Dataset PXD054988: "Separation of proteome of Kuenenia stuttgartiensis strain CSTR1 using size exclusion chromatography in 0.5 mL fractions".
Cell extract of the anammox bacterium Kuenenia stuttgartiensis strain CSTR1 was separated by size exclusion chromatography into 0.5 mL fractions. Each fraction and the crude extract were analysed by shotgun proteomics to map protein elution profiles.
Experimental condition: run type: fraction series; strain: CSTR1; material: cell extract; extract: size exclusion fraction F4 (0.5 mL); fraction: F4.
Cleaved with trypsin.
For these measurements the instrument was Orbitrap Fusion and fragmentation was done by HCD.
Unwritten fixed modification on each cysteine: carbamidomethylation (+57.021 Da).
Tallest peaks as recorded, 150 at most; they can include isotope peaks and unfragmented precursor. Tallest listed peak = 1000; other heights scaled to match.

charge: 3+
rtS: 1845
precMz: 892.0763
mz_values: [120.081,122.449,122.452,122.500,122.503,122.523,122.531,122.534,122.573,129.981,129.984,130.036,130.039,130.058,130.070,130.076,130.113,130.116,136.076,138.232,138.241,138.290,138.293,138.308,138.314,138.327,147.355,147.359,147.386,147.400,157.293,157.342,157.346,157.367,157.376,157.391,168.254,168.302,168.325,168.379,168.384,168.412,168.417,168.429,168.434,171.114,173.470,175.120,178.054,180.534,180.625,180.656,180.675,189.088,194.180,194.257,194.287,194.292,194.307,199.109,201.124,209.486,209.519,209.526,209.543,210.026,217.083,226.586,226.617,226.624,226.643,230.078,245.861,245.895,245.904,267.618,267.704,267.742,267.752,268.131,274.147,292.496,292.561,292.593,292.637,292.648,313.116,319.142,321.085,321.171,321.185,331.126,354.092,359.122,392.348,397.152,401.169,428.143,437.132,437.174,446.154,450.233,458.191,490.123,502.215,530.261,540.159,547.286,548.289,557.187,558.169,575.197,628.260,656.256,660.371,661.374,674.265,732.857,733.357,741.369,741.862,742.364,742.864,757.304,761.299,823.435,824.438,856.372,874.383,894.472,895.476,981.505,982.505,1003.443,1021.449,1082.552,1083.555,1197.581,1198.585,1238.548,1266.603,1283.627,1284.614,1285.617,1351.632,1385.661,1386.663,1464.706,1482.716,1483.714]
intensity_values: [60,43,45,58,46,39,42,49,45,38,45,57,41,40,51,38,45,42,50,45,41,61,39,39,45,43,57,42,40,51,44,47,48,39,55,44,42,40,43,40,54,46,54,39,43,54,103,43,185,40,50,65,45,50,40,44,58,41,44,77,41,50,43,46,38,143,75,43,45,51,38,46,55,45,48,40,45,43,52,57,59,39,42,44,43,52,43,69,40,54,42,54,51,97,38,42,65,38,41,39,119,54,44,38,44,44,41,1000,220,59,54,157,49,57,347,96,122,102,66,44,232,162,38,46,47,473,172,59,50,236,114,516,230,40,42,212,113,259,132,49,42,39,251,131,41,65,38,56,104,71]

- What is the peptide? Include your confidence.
  DTNDEVSLFGNPTSN[Deamidated]TSAYLPSSTR
Confidence: confident, 99%

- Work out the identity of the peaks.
  y1 at 175.120 | y4 at 450.233 | y5 at 547.286 | y5^2+ at 274.147 | y6 at 660.371 | y7 at 823.435 | y8 at 894.472 | y9 at 981.505 | y10 at 1082.552 | y11 at 1197.581 | y12 at 1284.614 | y13 at 1385.661 | y14 at 1482.716 | y14^2+ at 741.862 | b2 at 217.083 | b3 at 331.126 | b4 at 446.154 | b5 at 575.197 | b6 at 674.265 | b7 at 761.299 | b8 at 874.383 | b9 at 1021.449 | y2-NH3^2+ at 130.076 | y5-NH3 at 530.261 | y12-H2O at 1266.603 | y14-H2O at 1464.706 | y14-H2O^2+ at 732.857 | b3-H2O at 313.116 | b4-H2O at 428.143 | b5-H2O at 557.187 | b5-NH3 at 558.169 | b6-H2O at 656.256 | b8-H2O at 856.372 | b9-H2O at 1003.443 | a2 at 189.088 | int PT-CO at 171.114 | int PT at 199.109 | int SL at 201.124 | int ND at 230.078 | int FGN at 319.142 | int NDE at 359.122 | int PTSN[Deamidated] at 401.169 | int NDEV at 458.191 | int PTSN[Deamidated]T at 502.215 | immonium F at 120.081 | immonium Y at 136.076 | y5 isotope at 548.289 | y6 isotope at 661.374 | y14-H2O^2+ isotope at 733.357 | y14^2+ isotope at 742.364 | y14^2+ 2nd isotope at 742.864 | y7 isotope at 824.438 | y8 isotope at 895.476 | y9 isotope at 982.505 | y10 isotope at 1083.555 | y11 isotope at 1198.585 | y12 isotope at 1285.617 | y13 isotope at 1386.663 | y14 isotope at 1483.714

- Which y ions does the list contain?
  y1, y4, y5, y6, y7, y8, y9, y10, y11, y12, y13 and y14.

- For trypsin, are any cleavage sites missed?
  None.

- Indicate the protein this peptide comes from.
  S-layer protein (KsCSTR_09970, A0A6G7GLF5, Kuenenia stuttgartiensis), residues 394 to 418.

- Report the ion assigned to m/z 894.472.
  Peak m/z 894.472 -> y8: the last 8 residues (AYLPSSTR), charge 1+.